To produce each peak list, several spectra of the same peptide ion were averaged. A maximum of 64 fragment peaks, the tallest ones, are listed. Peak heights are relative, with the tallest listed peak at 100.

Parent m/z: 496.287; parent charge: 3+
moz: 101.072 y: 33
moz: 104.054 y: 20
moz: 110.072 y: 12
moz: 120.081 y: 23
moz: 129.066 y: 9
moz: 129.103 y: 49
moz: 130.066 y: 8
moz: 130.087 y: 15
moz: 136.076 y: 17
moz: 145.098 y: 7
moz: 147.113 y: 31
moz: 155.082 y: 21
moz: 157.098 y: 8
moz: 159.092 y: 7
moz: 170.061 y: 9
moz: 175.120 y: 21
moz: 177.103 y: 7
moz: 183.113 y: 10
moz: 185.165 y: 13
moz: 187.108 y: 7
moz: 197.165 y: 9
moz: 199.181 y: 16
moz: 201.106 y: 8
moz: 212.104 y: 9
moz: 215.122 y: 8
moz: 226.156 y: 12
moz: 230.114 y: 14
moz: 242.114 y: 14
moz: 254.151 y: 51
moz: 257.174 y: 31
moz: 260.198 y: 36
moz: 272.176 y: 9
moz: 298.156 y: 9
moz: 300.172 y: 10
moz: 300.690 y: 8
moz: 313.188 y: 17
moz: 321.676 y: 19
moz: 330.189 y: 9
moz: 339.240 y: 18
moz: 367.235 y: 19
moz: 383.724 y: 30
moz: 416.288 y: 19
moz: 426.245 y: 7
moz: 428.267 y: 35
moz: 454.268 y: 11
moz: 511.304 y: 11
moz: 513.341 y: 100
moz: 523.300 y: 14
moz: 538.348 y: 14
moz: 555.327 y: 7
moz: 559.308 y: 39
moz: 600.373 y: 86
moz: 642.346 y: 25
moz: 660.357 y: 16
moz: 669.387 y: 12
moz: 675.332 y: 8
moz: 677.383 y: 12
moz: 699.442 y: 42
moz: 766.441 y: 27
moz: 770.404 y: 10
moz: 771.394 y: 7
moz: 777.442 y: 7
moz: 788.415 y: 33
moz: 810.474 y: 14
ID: KWIMTQVSPGVIK
Match confidence: firm, 99%
Modified residues: none
Monoisotopic mass: 1485.8378 Da
Annotated peaks:
ion	m/z
y1	147.113
y2	260.198
y4	416.288
y5	513.341
y5++	257.174
y6	600.373
y6++	300.690
y7	699.442
b3	428.267
b4	559.308
b5	660.357
b6	788.415
y1-H2O	129.103
y1-NH3	130.087
y8-NH3	810.474
b2-NH3	298.156
b5-H2O	642.346
b5-H2O++	321.676
b6-H2O	770.404
b6-NH3	771.394
internal-PG	155.082
internal-GV	157.098
internal-VS	187.108
internal-TQ-H2O	212.104
internal-TQ	230.114
internal-SPG	242.114
internal-PGV	254.151
internal-WI-CO	272.176
internal-WI	300.172
internal-PGVI	367.235
Q immonium	101.072
M immonium	104.054
W immonium	159.092

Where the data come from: In terms of species, the sample is from Escherichia coli. Fragmentation: HCD.